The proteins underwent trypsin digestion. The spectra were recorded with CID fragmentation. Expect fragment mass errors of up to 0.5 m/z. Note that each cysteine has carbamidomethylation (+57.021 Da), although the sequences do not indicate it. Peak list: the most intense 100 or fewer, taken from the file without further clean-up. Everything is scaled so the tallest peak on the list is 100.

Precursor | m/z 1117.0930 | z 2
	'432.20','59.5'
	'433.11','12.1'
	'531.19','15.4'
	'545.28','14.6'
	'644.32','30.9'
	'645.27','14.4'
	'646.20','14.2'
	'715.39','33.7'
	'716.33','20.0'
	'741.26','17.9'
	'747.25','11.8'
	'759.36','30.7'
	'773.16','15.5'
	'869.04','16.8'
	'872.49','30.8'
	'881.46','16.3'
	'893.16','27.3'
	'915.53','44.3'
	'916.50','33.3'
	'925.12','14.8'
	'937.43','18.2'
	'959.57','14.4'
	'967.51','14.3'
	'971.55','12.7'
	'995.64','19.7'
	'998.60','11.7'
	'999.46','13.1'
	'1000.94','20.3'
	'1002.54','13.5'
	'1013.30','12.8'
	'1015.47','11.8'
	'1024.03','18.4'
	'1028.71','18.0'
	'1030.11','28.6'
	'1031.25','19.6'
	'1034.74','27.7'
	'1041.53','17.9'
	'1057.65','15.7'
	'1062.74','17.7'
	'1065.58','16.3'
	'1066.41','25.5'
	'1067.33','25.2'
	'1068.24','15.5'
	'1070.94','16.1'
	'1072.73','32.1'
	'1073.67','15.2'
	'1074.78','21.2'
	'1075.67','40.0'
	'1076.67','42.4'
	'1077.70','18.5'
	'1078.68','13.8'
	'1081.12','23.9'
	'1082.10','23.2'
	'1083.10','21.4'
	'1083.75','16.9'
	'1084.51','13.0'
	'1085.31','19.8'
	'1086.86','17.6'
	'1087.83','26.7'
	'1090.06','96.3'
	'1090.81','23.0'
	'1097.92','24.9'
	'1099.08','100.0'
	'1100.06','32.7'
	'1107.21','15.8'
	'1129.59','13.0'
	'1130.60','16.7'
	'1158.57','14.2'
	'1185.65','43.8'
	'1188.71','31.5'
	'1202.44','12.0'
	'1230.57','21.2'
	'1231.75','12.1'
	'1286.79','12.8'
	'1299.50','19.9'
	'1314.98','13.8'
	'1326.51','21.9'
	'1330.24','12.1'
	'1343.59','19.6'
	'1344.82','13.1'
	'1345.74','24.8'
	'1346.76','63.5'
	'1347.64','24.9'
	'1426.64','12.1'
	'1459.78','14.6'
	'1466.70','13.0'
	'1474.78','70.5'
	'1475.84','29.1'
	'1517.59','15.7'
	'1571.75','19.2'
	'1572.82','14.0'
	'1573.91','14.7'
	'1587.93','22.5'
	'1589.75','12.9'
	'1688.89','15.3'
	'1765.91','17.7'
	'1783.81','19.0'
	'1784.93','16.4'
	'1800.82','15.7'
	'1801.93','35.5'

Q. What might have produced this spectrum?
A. VDTESNISTTLTVLDVLPSTK (near certain)

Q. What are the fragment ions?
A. 432.20 (y4), 433.11 (y4+i), 545.28 (y5), 644.32 (y6), 645.27 (y6+i), 646.20 (b6), 741.26 (b7-H2O), 759.36 (y7 or b7), 872.49 (y8), 959.57 (y18^2), 971.55 (y9), 1072.73 (y10), 1073.67 (y10+i), 1185.65 (y11), 1286.79 (y12), 1343.59 (b13-H2O), 1474.78 (y14), 1475.84 (y14+i), 1571.75 (b15-H2O), 1572.82 (b15-H2O+i), 1587.93 (y15), 1589.75 (b15), 1688.89 (b16), 1783.81 (b17-H2O), 1801.93 (b17)

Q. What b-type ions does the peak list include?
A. b6, b15, b16 and b17.

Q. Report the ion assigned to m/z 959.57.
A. The m/z 959.57 peak is y18^2, meaning the last 18 residues (ESNISTTLTVLDVLPSTK), charge 2+.